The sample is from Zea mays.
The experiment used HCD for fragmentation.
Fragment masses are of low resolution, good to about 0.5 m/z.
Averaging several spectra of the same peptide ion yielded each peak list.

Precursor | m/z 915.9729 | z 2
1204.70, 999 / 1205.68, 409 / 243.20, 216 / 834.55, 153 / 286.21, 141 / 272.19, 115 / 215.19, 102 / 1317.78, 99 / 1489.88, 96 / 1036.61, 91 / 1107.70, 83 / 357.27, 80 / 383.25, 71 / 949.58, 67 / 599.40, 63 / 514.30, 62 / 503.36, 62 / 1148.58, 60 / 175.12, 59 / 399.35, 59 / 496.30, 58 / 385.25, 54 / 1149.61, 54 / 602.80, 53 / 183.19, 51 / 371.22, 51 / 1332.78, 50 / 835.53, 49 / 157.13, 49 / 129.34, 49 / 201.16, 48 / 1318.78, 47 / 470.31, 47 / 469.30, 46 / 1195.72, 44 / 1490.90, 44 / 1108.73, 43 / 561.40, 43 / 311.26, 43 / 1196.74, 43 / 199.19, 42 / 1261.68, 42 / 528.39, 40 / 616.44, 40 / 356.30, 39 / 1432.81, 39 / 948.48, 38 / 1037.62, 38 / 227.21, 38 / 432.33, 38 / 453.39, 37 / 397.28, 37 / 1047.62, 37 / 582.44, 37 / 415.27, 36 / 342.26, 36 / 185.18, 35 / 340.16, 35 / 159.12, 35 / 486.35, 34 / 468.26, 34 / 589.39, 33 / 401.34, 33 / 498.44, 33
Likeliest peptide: LEVGDLPASDAFIAAWR
Probability correct: 0.99
Monoisotopic mass: 1829.9312 Da
Matched intensity: 64%
Residues the ladder does not order: L1-E2, A11-F12, A15-W16
Matched peaks:
1204.70, 999 <y11> / 1205.68, 409 <y11 iso1> / 243.20, 216 <b2> / 834.55, 153 <y7> / 286.21, 141 <n/a> / 272.19, 115 <n/a> / 215.19, 102 <a2> / 1317.78, 99 <y12> / 1489.88, 96 <y14> / 1036.61, 91 <y9> / 1107.70, 83 <y10> / 357.27, 80 <n/a> / 383.25, 71 <n/a> / 949.58, 67 <y8> / 599.40, 63 <n/a> / 514.30, 62 <b5> / 503.36, 62 <y4> / 1148.58, 60 <n/a> / 175.12, 59 <y1> / 399.35, 59 <b4> / 496.30, 58 <b5-H2O> / 385.25, 54 <n/a> / 1149.61, 54 <n/a> / 602.80, 53 <n/a> / 183.19, 51 <n/a> / 371.22, 51 <a4> / 1332.78, 50 <n/a> / 835.53, 49 <y7 iso1> / 157.13, 49 <y1-H2O> / 129.34, 49 <n/a> / 201.16, 48 <n/a> / 1318.78, 47 <y12 iso1> / 470.31, 47 <n/a> / 469.30, 46 <n/a> / 1195.72, 44 <n/a> / 1490.90, 44 <y14 iso1> / 1108.73, 43 <y10 iso1> / 561.40, 43 <n/a> / 311.26, 43 <n/a> / 1196.74, 43 <n/a> / 199.19, 42 <n/a> / 1261.68, 42 <n/a> / 528.39, 40 <n/a> / 616.44, 40 <y5> / 356.30, 39 <n/a> / 1432.81, 39 <y13> / 948.48, 38 <n/a> / 1037.62, 38 <y9 iso1> / 227.21, 38 <n/a> / 432.33, 38 <y3> / 453.39, 37 <n/a> / 397.28, 37 <n/a> / 1047.62, 37 <n/a> / 582.44, 37 <n/a> / 415.27, 36 <y3-NH3> / 342.26, 36 <b3> / 185.18, 35 <n/a> / 340.16, 35 <n/a> / 159.12, 35 <Imm-W> / 486.35, 34 <n/a> / 468.26, 34 <n/a> / 589.39, 33 <n/a> / 401.34, 33 <n/a> / 498.44, 33 <n/a>